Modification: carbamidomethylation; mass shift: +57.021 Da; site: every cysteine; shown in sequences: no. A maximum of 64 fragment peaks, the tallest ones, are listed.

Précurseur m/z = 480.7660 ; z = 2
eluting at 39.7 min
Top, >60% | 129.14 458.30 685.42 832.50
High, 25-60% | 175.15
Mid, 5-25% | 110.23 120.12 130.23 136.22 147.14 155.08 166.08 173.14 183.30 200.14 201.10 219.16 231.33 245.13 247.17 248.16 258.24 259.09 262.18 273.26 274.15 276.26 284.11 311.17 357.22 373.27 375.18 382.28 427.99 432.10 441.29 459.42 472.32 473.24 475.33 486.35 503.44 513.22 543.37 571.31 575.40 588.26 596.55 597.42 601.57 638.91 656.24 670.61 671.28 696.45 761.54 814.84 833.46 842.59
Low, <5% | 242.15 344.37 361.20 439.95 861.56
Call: KFNLPADR (99%)
PTMs: none
Molecular formula: C43H69N13O12
Theoretical neutral mass: 959.5189 Da
Explained intensity: 47%
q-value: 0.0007
Neutral mass: 959.517 Da
Peaks accounted for: F immonium 120.12 | y1 175.15 | b2-18 258.24 | y2-17 273.26 | b2 276.26 | y3 361.20 | b3-17 373.27 | y4-17 441.29 | y4 458.30 | y4 13C 459.42 | a4 475.33 | b4-17 486.35 | b4 503.44 | y5 571.31 | y6 685.42 | y7 832.50 | y7 13C 833.46

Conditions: Conditions of this sample: organism: Salmonella enterica serovar Typhimurium; material: cells; medium: M9CA medium with glucose. The digestion used trypsin. Data acquired on Orbitrap Fusion Lumos. The fragment scans are low resolution (about ±0.5 m/z).